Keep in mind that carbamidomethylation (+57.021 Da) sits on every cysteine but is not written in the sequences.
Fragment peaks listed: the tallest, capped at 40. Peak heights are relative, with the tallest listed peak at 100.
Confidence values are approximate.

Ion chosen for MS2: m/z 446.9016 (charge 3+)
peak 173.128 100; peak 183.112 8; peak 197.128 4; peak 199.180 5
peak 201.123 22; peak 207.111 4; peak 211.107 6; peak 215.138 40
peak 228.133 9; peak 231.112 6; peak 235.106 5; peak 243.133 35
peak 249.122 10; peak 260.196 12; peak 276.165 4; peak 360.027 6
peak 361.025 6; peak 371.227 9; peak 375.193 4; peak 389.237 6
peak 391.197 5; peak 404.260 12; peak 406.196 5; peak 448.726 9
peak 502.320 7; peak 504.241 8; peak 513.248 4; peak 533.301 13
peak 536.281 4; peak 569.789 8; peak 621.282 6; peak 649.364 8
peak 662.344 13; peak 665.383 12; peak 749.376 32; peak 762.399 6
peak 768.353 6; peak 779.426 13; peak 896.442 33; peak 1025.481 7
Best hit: SLIEFSEETRK, 99%
Matched intensity: 69%
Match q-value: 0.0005
Measured neutral mass: 1337.683 Da
Fragment assignments:
peak 173.128 100 [a2]; peak 183.112 8 [b2-H2O]; peak 197.128 4 [?]; peak 199.180 5 [?]
peak 201.123 22 [b2]; peak 207.111 4 [int FS-CO]; peak 211.107 6 [?]; peak 215.138 40 [int IE-CO]
peak 228.133 9 [?]; peak 231.112 6 [?]; peak 235.106 5 [int FS]; peak 243.133 35 [int IE]
peak 249.122 10 [?]; peak 260.196 12 [?]; peak 276.165 4 [?]; peak 360.027 6 [?]
peak 361.025 6 [?]; peak 371.227 9 [?]; peak 375.193 4 [y6^2]; peak 389.237 6 [?]
peak 391.197 5 [?]; peak 404.260 12 [y3]; peak 406.196 5 [?]; peak 448.726 9 [y7^2]
peak 502.320 7 [?]; peak 504.241 8 [y8-H2O^2]; peak 513.248 4 [y8^2]; peak 533.301 13 [y4]
peak 536.281 4 [?]; peak 569.789 8 [y9^2]; peak 621.282 6 [?]; peak 649.364 8 [?]
peak 662.344 13 [y5]; peak 665.383 12 [?]; peak 749.376 32 [y6]; peak 762.399 6 [?]
peak 768.353 6 [?]; peak 779.426 13 [?]; peak 896.442 33 [y7]; peak 1025.481 7 [y8]

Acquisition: Enzyme: trypsin. For these measurements the instrument was Q Exactive and fragmentation was done by HCD.